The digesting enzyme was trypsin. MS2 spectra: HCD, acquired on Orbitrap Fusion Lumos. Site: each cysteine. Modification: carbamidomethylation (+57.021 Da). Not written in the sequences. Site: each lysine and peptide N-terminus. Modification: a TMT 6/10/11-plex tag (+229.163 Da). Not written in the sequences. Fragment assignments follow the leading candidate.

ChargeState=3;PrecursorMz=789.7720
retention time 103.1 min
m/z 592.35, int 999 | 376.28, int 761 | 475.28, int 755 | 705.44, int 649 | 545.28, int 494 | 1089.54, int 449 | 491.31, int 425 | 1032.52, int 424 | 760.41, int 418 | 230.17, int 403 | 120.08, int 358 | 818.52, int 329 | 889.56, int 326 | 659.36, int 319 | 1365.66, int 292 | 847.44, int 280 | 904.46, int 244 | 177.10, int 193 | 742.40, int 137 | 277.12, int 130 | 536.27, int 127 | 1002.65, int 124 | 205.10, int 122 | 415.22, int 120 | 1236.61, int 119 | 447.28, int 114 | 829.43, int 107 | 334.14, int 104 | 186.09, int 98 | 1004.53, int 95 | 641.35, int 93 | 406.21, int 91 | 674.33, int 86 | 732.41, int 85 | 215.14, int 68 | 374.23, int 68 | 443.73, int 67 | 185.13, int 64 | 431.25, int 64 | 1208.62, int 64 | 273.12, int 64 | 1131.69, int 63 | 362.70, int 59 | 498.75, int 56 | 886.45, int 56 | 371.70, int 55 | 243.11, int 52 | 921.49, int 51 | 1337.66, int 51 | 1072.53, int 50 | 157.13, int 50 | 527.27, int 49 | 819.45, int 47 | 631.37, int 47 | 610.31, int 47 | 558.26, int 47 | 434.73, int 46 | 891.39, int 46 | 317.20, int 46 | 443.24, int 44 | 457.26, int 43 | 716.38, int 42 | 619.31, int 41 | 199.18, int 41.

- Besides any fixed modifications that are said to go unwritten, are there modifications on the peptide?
  The answer is no.

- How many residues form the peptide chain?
  Residue count: 19.

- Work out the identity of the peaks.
  376.28,y1
491.31,y2
592.35,y3
705.44,y4
818.52,y5
889.56,y6
1002.65,y7
1131.69,y8
317.20,b1
374.23,b2
475.28,b3
659.36,b5
760.41,b6
847.44,b7
904.46,b8
1032.52,b9
1089.54,b10
1236.61,b11
1365.66,b12
631.37,y9-NH3 2+
457.26,b3-H2O
641.35,b5-H2O
742.40,b6-H2O
829.43,b7-H2O
886.45,b8-H2O
1072.53,b10-NH3
447.28,a3
732.41,a6
819.45,a7
1004.53,a9
1208.62,a11
1337.66,a12
157.13,int. IA-CO
177.10,int. GF-CO
185.13,int. IA
186.09,int. GQ
205.10,int. GF
215.14,int. IT
243.11,int. GQG
273.12,int. SGQ
277.12,int. FE
334.14,int. GFE
558.26,int. PSTSGQ
120.08,F immonium
230.17,whole tag

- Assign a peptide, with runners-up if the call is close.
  {"SGTPSTSGQGFEIALITDK": "99%"}

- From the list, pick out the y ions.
  y1, y2, y3, y4, y5, y6, y7 and y8.